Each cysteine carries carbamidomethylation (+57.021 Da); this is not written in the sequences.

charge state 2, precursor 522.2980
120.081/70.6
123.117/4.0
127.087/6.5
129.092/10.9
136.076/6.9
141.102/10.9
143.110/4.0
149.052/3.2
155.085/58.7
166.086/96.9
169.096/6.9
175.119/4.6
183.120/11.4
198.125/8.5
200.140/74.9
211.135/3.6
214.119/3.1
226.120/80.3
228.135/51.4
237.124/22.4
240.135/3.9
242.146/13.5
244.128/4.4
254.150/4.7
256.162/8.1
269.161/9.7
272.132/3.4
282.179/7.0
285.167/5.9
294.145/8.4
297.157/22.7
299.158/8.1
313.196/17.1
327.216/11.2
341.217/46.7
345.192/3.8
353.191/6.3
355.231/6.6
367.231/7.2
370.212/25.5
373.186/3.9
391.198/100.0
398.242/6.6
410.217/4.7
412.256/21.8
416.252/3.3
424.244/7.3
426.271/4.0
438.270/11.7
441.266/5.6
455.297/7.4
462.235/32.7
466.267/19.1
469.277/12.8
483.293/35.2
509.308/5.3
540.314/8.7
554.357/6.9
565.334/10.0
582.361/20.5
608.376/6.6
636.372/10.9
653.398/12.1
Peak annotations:
120.081  immonium F
141.102  int AP-28
166.086  y1
169.096  int AP
200.140  a2
226.120  int APG
228.135  b2
237.124  y2
294.145  y3
297.157  int APGA
341.217  b3
373.186  y4-18
391.198  y4
412.256  b4
455.297  a5
462.235  y5
466.267  b5-17
483.293  b5
565.334  b6-17
582.361  b6
636.372  b7-17
653.398  b7
First choice: NLIAAVAPGAF [confident]
Mods: none; Molecular formula: C49H78N12O13; Mass error: +0.3 ppm; Bond coverage: 9 of 10; Organism: Homo sapiens; Precursor neutral mass: 1042.581 Da; Residues whose order the peaks leave open: N1-L2

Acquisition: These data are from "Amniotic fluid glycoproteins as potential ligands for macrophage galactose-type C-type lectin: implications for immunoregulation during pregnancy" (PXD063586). Biological source: Homo sapiens. Sample details: material: amniotic fluid. The protease used was trypsin. Which instrument? Orbitrap Exploris 480.